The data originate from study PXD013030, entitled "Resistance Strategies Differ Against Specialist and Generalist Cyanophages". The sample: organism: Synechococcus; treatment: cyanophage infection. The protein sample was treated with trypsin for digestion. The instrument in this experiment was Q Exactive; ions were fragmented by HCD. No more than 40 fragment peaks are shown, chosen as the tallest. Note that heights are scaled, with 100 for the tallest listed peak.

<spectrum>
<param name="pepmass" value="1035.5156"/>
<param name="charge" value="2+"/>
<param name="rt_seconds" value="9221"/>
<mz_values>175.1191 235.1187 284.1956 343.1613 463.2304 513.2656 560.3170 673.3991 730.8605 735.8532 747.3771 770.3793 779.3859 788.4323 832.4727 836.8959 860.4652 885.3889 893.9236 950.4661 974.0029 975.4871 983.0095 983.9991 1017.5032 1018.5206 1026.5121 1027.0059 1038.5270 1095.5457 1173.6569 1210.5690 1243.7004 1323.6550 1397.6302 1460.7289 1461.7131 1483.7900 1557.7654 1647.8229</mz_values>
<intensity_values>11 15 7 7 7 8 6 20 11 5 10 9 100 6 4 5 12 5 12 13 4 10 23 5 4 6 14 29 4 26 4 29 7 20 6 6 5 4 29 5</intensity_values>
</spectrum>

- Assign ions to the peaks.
  175.1191: y1, 235.1187: internal PH, 284.1956: b3, 343.1613: internal IND, 463.2304: internal DPHL, 513.2656: b5, 560.3170: y5, 673.3991: y6, 730.8605: y13²⁺, 747.3771: b7, 770.3793: y14-H2O²⁺, 779.3859: y14²⁺, 788.4323: y7, 832.4727: a8, 836.8959: y15²⁺, 860.4652: b8, 893.9236: y16²⁺, 950.4661: y17²⁺, 975.4871: b9, 1026.5121: prec-H2O²⁺, 1027.0059: prec-NH3²⁺, 1038.5270: y9, 1095.5457: y10, 1210.5690: y11, 1323.6550: y12, 1397.6302: b13, 1460.7289: y13, 1557.7654: y14

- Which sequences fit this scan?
  GLINDPHLDGSYDINTGLR (0.99)

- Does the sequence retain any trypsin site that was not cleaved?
  The peptide contains none.